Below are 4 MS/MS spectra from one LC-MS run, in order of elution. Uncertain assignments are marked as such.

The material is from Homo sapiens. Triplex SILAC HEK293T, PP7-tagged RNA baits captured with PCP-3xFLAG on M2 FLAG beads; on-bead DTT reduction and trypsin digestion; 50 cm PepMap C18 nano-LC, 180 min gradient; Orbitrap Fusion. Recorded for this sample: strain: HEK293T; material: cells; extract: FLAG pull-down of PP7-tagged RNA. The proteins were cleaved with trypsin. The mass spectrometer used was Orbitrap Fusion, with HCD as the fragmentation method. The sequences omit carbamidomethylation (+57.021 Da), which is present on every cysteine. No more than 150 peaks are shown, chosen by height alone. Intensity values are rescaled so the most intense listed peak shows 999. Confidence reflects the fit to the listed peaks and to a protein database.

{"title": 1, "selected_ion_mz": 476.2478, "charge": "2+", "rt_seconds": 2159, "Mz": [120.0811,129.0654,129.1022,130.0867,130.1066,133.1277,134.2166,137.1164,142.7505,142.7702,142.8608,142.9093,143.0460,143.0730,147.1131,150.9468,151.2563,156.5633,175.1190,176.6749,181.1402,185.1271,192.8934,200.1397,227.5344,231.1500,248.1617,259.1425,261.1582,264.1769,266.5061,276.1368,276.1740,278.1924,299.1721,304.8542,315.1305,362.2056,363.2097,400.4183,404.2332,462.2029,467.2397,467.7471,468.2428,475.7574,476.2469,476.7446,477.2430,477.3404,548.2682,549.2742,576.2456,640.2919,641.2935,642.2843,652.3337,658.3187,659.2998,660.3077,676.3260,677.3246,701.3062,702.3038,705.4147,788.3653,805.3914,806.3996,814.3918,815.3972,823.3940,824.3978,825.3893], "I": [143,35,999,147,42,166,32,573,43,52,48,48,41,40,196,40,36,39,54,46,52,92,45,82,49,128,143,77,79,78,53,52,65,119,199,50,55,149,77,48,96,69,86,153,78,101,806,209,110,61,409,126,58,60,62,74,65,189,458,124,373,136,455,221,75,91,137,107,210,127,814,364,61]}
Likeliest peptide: KFQGENTK
Estimated probability: 99%
Fragment annotation: imm(F) 120.0811, y1-H2O 129.1022, y1-NH3 130.0867, y1-H2O iso1 130.1066, y1 147.1131, y2 248.1617, b2-NH3 259.1425, int(FQ) 276.1368, b2 276.1740, int(QGE) 315.1305, y3 362.2056, y3 iso1 363.2097, b3 404.2332, int(FQGE) 462.2029, p-H2O++ 467.2397, p++ 476.2469, p++ iso1 476.7446, p++ iso2 477.2430, y5 548.2682, y5 iso1 549.2742, y6-H2O 658.3187, y6-NH3 659.2998, y6-NH3 iso1 660.3077, y6 676.3260, y6 iso1 677.3246, b7-NH3 788.3653, b7 805.3914, b7 iso1 806.3996, y7 823.3940, y7 iso1 824.3978

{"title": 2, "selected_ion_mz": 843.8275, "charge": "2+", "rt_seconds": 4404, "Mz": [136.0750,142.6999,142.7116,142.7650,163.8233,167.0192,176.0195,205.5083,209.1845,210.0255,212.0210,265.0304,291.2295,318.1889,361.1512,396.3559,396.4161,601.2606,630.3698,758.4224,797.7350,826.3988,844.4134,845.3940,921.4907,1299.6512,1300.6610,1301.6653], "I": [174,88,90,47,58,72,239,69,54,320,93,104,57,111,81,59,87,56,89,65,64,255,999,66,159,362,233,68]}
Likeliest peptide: not identified

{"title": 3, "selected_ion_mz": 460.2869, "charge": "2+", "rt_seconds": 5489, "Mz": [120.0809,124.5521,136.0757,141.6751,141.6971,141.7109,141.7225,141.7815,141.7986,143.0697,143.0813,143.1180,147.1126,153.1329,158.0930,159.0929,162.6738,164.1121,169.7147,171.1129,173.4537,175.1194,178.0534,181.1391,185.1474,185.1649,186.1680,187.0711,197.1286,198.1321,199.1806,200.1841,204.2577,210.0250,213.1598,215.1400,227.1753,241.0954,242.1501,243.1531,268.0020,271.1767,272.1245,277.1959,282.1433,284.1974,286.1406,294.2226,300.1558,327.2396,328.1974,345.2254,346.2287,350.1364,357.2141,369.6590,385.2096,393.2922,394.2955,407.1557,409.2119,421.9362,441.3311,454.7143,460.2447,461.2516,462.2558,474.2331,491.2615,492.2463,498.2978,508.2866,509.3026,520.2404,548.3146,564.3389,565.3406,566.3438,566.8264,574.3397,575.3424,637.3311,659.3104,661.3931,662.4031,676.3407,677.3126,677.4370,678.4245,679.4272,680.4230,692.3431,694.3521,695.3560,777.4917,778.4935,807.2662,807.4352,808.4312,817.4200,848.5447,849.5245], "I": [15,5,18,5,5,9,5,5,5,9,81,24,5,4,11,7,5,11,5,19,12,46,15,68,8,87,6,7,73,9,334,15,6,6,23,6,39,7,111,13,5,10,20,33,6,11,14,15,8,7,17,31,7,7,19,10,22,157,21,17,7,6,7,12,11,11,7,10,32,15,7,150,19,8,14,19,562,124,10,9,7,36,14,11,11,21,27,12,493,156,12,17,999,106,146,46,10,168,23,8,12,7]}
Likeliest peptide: no reliable match

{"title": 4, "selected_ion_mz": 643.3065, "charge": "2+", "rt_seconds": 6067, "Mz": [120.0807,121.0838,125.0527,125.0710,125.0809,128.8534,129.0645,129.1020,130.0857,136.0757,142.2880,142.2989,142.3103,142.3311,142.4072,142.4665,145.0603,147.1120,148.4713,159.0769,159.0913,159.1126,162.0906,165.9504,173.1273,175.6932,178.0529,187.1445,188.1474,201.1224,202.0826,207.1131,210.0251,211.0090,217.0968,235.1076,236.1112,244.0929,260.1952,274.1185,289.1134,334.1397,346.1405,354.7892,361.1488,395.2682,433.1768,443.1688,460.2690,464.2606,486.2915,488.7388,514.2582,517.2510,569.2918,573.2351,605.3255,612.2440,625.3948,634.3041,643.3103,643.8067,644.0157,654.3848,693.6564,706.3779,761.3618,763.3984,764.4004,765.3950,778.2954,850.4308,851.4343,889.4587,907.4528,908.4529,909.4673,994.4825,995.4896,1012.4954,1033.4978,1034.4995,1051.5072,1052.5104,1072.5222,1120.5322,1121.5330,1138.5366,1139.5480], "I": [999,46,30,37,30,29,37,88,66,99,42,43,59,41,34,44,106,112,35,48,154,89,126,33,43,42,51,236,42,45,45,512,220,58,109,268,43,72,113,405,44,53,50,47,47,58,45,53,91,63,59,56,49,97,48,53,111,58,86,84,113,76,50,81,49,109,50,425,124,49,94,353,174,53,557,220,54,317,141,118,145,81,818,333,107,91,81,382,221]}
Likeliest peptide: not identified